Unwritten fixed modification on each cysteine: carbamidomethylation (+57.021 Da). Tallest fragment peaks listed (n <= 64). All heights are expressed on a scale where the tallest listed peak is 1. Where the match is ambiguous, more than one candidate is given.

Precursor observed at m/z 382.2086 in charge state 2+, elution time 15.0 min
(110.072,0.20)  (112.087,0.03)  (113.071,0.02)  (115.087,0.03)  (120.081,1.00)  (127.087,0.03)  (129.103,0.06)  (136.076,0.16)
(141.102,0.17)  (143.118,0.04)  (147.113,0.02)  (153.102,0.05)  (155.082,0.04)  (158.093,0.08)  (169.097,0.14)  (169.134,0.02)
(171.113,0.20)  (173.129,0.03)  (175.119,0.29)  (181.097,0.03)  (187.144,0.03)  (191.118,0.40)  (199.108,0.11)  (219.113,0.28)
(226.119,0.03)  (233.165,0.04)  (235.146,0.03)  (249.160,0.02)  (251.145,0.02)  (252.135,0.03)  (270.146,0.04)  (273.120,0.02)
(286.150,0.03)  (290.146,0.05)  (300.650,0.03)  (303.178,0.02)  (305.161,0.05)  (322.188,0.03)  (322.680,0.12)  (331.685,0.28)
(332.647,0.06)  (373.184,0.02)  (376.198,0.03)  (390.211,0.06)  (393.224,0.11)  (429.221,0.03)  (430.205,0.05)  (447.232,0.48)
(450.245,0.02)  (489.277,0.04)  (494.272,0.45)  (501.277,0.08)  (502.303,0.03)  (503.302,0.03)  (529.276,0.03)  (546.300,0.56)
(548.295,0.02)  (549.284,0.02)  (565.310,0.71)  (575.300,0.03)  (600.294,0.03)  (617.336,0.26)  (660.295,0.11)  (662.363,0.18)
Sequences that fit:
* TPATAFR, probability 0.99
Mods: none
Molecular formula: C34H54N10O10
Calculated monoisotopic mass: 762.4024 Da
Share of listed intensity explained: 62%
Cleavages seen: 6 of 6
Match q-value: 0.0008
Protein match: Reelin (RELN, P78509)
Neutral mass: 762.403 Da
Ions assigned: y1 (175.119); y2 (322.188); y3 (393.224); y4 (494.272); y5 (565.310); y6 (662.363); y6(2+) (331.685); b2 (199.108); b3 (270.146); y1-NH3 (158.093); y2-NH3 (305.161); y3-NH3 (376.198); y6-H2O(2+) (322.680); b2-H2O (181.097); b3-H2O (252.135); a2 (171.113); int. PA-CO (141.102); int. PA (169.097); int. AF-CO (191.118); int. AF (219.113); immonium R-NH3 (112.087); immonium F (120.081)

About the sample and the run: Taxonomy: Homo sapiens. Recorded for this sample: strain: primary bone marrow mesenchymal stem cells; material: extracellular vesicles from conditioned medium; treatment: 3D dynamic aggregate culture; medium: alpha-MEM with 10% EV-depleted fetal bovine serum; extract: PEG precipitation, S-trap digest, high pH reversed-phase fractionation. The protease here was trypsin. Tandem mass spectra were obtained on Q Exactive HF.